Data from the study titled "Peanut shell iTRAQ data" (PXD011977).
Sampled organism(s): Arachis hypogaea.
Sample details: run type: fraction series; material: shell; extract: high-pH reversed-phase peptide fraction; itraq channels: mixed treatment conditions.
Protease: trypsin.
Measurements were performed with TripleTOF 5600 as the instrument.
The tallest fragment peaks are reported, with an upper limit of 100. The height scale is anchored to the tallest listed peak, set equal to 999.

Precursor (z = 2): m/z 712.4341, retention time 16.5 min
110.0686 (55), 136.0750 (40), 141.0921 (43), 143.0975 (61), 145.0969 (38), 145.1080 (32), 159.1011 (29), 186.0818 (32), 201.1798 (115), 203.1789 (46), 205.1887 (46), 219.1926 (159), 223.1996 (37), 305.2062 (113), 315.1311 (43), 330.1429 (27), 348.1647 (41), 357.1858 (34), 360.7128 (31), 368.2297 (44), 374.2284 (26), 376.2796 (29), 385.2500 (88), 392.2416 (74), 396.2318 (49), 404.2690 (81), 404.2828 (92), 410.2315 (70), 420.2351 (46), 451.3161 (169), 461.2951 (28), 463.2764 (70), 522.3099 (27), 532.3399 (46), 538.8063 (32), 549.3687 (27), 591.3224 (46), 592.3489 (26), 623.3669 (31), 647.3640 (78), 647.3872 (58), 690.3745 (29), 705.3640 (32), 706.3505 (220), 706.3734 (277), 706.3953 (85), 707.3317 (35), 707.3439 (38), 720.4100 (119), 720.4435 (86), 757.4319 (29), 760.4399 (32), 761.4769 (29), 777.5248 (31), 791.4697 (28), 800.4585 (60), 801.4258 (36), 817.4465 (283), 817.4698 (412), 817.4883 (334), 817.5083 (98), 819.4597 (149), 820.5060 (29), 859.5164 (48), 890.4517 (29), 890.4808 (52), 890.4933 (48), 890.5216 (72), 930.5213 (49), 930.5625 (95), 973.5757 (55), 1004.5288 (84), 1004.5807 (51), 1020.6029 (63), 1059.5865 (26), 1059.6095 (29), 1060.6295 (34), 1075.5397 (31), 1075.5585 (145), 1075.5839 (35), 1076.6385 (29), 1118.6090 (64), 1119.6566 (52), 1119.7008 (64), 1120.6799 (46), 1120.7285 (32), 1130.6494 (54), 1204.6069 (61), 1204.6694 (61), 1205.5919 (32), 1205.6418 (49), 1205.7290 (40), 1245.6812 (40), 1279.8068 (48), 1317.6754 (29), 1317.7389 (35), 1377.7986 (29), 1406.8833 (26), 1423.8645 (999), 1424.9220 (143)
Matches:
  [+304.2054]-VQDLVNK[+304.2054] (0.90)
Elemental formula: C49[13C]14H110N16[15N]2O18
Monoisotopic mass: 1422.8656 Da
Precursor error: -8.4 ppm
Explained intensity: 22%
Measured neutral mass: 1422.854 Da
Residues whose order the peaks leave open: none
Matched peaks:
y1 451.3161
y4 777.5248
y6 1020.6029
b1 404.2828
b2 532.3399
b3 647.3640
b4 760.4399
b5 859.5164
b6 973.5757
a1 376.2796
parent 1423.8645
Likely co-fragmented peptide: [+304.2054]-SAQDIANAELPPTHPIR (3+), giving y5 623.3669, y7 817.4698, b6 890.4933, b7 1004.5288, b9 1204.6069